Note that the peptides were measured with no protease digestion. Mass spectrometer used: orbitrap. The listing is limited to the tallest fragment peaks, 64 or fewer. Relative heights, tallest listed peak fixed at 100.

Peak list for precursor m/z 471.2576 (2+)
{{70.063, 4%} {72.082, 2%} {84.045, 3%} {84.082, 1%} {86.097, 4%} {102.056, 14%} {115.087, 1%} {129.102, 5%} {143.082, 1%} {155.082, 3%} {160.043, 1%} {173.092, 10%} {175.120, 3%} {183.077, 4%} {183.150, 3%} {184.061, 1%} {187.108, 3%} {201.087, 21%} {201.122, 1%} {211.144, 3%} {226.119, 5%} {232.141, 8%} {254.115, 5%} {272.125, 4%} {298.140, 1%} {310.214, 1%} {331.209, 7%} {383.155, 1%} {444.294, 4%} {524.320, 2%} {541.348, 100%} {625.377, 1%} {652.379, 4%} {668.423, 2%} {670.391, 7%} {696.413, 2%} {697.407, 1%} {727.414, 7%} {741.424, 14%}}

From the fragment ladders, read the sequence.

Precursor (2+) at m/z 471.2576: neutral mass 940.501 Da.

y-ion series, C-terminus onward, starting at 19.018 (water plus a proton):
y1 175.120: +156.102 = R
y2 232.141: +57.021 = G
y3 331.209: +99.068 = V
y4 444.294: +113.085 = L/I
y5 541.348: +97.054 = P
y6 670.391: +129.043 = E
y7 741.424: +71.033 = A
Between the last y ion and the whole peptide (MH+): 200.08 = a mass that would fit A + E

b-ion series, N-terminus onward, starting at 1.007 (a proton):
b2 201.087: +200.080 = a mass that would fit A + E, or C + P
b3 272.125: +71.038 = A

Sequence with mass gaps: [gap 200.080]AEPLVGR. L = Leu or Ile.

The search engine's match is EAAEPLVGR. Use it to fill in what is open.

- EA: calculated 200.080, observed 200.080
Its calculated mass is 940.498 Da, and the precursor gives 940.501.

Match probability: 99%
Annotated peaks:
70.063	imm(P)
72.082	imm(V)
84.045	imm(E-H2O)
86.097	imm(L/I)
102.056	a1
115.087	internal AA-CO
143.082	internal AA
173.092	a2
175.120	y1
183.077	b2-H2O
183.150	internal PL-CO
201.087	b2
211.144	internal PL
232.141	y2
254.115	b3-H2O
272.125	b3
298.140	internal AEP
310.214	internal PLV
331.209	y3
383.155	b4-H2O
444.294	y4
524.320	y5-NH3
541.348	y5
652.379	y6-H2O
670.391	y6
741.424	y7